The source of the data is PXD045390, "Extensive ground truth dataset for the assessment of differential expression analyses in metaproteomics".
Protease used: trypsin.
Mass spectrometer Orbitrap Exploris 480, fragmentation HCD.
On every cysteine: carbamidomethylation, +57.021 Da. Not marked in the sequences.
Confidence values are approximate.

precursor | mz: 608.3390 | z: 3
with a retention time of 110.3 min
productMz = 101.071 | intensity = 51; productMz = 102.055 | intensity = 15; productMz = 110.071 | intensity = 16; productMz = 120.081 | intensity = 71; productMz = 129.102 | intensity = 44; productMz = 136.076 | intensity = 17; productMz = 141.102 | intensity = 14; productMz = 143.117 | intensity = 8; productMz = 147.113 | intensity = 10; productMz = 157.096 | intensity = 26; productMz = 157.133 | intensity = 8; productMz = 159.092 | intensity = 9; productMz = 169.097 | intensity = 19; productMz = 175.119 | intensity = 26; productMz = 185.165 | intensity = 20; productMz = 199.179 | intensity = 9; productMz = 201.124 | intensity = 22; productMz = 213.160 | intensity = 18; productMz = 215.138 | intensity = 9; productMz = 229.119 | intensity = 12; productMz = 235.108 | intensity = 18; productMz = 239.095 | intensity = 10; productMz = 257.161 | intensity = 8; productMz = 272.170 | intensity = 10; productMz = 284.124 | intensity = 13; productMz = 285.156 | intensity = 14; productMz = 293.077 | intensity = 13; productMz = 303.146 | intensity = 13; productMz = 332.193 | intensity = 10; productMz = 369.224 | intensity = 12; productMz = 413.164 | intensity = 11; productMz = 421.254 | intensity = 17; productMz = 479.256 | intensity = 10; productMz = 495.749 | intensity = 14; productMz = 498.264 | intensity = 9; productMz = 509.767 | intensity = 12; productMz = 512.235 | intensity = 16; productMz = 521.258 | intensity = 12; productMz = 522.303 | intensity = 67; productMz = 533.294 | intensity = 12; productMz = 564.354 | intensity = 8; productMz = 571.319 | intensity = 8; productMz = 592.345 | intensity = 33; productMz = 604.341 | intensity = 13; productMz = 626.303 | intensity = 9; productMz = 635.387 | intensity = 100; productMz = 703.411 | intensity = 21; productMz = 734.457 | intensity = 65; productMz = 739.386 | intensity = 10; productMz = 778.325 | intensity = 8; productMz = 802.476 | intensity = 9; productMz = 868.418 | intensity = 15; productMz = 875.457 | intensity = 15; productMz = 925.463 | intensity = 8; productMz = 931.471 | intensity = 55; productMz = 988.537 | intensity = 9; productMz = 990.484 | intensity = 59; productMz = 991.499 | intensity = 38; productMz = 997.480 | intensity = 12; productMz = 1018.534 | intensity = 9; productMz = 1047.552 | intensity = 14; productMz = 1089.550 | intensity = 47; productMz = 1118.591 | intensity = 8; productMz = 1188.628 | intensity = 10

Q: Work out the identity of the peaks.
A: 175.119 y1 +R, 421.254 y3 +FV, 522.303 y4 +T, 635.387 y5 +L, 734.457 y6 +V, 213.160 b2 +LV, 479.256 b4 +EH, 592.345 b5 +L, 875.457 b8 +PAD, 990.484 b9 +D, 495.749 b9++, 1089.550 b10 +V, 1188.628 b11 +V, 257.161 y2-NH3, 185.165 a2, 141.102 internal PA-CO, 169.097 internal PA, 201.124 internal VE-CO, 215.138 internal LT, 229.119 internal VE, 284.124 internal PAD, 102.055 E immonium, 110.071 H immonium, 120.081 F immonium

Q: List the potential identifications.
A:
1) LVEHLPADDVVLTFVR - near certain

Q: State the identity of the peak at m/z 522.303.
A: The peak at m/z 522.303 belongs to y4, i.e. the last 4 residues (TFVR), charge 1+.

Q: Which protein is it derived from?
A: Palmitoyl-protein thioesterase ABHD10, mitochondrial (RL0265, Q1MMP7, Rhizobium johnstonii), residues 226 to 241; it is shared, with other genes numbering 5.

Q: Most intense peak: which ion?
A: m/z 635.387 is identified as y5, representing the last 5 residues (LTFVR), charge 1+.

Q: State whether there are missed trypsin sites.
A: No.